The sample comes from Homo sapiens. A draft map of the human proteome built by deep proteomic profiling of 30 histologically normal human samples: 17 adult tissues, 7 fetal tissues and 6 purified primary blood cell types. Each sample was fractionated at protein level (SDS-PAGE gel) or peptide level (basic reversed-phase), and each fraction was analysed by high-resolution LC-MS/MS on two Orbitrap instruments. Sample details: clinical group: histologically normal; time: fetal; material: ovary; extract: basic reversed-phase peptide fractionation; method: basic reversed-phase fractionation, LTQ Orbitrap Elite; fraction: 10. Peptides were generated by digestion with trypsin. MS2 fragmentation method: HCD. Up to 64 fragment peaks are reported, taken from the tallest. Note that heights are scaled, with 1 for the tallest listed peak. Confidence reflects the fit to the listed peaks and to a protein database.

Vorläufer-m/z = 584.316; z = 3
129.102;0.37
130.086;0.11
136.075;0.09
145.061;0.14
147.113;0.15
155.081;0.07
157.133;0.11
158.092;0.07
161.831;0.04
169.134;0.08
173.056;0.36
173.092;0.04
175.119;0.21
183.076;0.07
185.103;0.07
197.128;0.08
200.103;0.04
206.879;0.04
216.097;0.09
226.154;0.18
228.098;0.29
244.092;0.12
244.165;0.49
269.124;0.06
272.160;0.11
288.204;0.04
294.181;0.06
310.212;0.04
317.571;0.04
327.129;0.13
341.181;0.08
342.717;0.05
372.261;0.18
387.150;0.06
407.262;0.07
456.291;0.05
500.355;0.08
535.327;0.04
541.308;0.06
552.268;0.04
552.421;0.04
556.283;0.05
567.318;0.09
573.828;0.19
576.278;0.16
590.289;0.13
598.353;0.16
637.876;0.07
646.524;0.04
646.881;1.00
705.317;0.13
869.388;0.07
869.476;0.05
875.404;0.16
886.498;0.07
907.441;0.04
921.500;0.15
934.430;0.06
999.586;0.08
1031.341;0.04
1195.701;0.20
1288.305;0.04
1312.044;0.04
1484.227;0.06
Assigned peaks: 147.113 -> y1 | 372.261 -> y3 | 500.355 -> y4 | 886.498 -> y7 | 999.586 -> y8 | 1195.701 -> y10 | 598.353 -> y10(2+) | 646.881 -> y11(2+) | 173.056 -> b1 | 244.092 -> b2 | 129.102 -> y1-H2O | 130.086 -> y1-NH3 | 869.476 -> y7-NH3 | 637.876 -> y11-H2O(2+) | 327.129 -> b3-H2O | 145.061 -> a1 | 216.097 -> a2 | 155.081 -> int AT-H2O | 169.134 -> int PV-CO | 173.092 -> int AT | 197.128 -> int PV | 226.154 -> int KP | 294.181 -> int PPV | 310.212 -> int PVI | 387.150 -> int QEE | 407.262 -> int PPVI | 535.327 -> int PPVIQ
Plausible peptides:
1. [Carbamyl]-EATNPPVIQEEKPKK | 90%
2. [Carbamyl]-EATNPPVIQEEKKPK | 10%
Two adjacent residues could be the other way round.
Mods: carbamylation on the N-terminus
Elemental formula: C76H127N21O26
Theoretical neutral mass: 1749.9261 Da
Share of listed intensity explained: 54%
Bond coverage: 9 of 14
From protein: Protein disulfide-isomerase A3 (PDIA3, P30101)
Species: Homo sapiens